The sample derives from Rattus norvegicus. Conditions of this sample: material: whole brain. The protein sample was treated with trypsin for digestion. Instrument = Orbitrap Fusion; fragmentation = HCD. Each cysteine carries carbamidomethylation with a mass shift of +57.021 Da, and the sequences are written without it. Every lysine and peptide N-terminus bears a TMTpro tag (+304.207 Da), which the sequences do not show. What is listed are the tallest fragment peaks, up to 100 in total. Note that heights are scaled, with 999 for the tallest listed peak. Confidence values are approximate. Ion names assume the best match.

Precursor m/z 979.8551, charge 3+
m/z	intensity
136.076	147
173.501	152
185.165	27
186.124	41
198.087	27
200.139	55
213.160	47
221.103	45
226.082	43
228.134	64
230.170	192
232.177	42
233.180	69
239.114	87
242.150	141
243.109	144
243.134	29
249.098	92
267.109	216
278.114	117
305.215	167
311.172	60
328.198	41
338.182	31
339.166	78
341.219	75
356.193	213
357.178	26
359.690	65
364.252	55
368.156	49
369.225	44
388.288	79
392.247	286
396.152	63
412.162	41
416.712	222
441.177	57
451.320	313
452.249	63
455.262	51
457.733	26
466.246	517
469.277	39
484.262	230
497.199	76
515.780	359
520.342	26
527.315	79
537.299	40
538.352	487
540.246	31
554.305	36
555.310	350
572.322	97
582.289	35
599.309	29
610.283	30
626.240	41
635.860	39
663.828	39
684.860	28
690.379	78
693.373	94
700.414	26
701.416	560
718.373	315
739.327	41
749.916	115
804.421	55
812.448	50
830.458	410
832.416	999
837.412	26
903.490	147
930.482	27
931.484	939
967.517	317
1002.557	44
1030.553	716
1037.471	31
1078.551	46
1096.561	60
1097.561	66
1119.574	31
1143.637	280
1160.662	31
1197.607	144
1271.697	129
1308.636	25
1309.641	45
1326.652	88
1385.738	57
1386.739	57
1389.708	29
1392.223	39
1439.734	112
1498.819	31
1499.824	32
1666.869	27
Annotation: 451.32: y1 +K; 538.35: y2 +S; 701.42: y3 +Y; 830.46: y4 +E; 967.52: y5 +H; 484.26: y5(2+); 1096.56: y6 +E; 1197.61: y7 +T; 599.31: y7(2+); 1326.65: y8 +E; 663.83: y8(2+); 1439.73: y9 +L; 1666.87: y11 +NI; 392.25: b1 +S; 555.31: b2 +Y; 718.37: b3 +Y; 832.42: b4 +N; 931.48: b5 +V; 1030.55: b6 +V; 1143.64: b7 +L; 1271.70: b8 +Q; 1385.74: b9 +N; 1498.82: b10 +I; 520.34: y2-H2O; 812.45: y4-H2O; 1078.55: y6-H2O; 1308.64: y8-H2O; 537.30: b2-H2O; 364.25: a1; 527.32: a2; 690.38: a3; 804.42: a4; 903.49: a5; 1002.56: a6; 185.17: internal VL-CO; 200.14: internal NI-CO; 213.16: internal VL; 228.13: internal NI; 239.11: internal EH-CO; 242.15: internal LQ; 243.11: internal QN; 243.13: internal LE; 249.10: internal EH-H2O; 267.11: internal EH; 278.11: internal YN; 341.22: internal VLQ; 356.19: internal LQN; 368.16: internal TEH; 396.15: internal EHE; 441.18: internal YYN; 455.26: internal VLQN; 469.28: internal LQNI; 497.20: internal ETEH; 540.25: internal YYNV; 136.08: Imm-Y; 305.22: whole tag; 1097.56: y6 isotope; 1386.74: b9 isotope; 1499.82: b10 isotope
What it could be:
* SYYNVVLQNILETEHEYSK [very high, 99%]
PTMs: only the fixed ones
Theoretical neutral mass: 2936.5417 Da
Intensity explained: 76%
Bonds covered: 18 of 18
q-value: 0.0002
Protein: Rho guanine nucleotide exchange factor 7 (Arhgef7, O55043)
Protein positions: 92-110
Taxon: Rattus norvegicus
Measured neutral mass: 2936.543 Da
Order taken from the database: none